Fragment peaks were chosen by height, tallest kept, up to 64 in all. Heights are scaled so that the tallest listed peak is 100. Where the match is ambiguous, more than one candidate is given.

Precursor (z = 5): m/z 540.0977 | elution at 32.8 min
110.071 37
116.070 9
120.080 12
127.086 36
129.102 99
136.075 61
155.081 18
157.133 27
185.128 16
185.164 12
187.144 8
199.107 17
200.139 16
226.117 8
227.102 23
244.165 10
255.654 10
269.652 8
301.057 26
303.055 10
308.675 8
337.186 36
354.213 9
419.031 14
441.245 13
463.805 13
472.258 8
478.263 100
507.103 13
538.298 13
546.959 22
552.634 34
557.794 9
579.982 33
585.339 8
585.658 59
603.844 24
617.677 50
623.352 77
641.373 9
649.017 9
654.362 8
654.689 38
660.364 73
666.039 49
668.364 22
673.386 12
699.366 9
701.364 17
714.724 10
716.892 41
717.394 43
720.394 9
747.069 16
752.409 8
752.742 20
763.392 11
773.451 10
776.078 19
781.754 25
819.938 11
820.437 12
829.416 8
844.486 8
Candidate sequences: {"GPAKSPYQLVLQHSRLRGRQHGPN": 0.90}
PTMs: none
Error: -0.4 ppm
Matched intensity: 39%
Protein: Transforming growth factor-beta-induced protein ig-h3 (TGFBI, Q15582)
Location: 24-47
Protein's organism: Homo sapiens
Order not shown by the fragments: G1-P2, L11-Q12, H13-N24
Peak assignments: 472.258 = y(12) 3+; 552.634 = y(14) 3+; 585.658 = y(15) 3+; 623.352 = y(16) 3+; 666.039 = y(17) 3+; 720.394 = y(18) 3+; 752.742 = y(19) 3+; 781.754 = y(20) 3+; 155.081 = b(2); 226.117 = b(3); 354.213 = b(4); 441.245 = b(5); 538.298 = b(6); 269.652 = b(6) 2+; 701.364 = b(7); 829.416 = b(8); 699.366 = y(12)-NH3 2+; 763.392 = y(13)-NH3 2+; 819.938 = y(14)-NH3 2+; 337.186 = b(4)-NH3; 127.086 = a(2); 110.071 = immonium H; 136.075 = immonium Y; 820.437 = y(14)-NH3 2+ 13C

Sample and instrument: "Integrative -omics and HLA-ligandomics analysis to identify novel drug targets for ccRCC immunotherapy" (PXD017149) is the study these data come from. Species of origin: Homo sapiens. Conditions of this sample: material: tumor tissue; clinical group: clear cell renal cell carcinoma; extract: HLA class II peptides (Tü39 and L243 immunoprecipitation). Measurement was carried out with no protease digestion. The instrument in this experiment was LTQ Orbitrap; ions were fragmented by HCD.